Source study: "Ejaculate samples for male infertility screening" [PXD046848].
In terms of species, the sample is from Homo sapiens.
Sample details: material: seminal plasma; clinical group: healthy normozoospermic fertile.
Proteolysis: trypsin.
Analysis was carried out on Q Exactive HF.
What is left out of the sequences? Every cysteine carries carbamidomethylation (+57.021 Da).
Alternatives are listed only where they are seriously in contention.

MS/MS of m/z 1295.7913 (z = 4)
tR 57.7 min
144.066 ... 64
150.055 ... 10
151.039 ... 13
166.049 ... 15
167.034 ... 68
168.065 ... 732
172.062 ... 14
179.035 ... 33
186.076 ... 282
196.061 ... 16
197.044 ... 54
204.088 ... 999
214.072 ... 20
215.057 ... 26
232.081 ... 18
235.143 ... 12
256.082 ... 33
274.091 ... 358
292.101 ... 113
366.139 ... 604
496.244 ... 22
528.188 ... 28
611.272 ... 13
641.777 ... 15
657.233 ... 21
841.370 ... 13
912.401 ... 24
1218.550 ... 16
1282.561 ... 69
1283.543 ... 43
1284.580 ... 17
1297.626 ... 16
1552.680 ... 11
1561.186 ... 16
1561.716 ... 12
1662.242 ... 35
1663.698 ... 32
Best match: unknown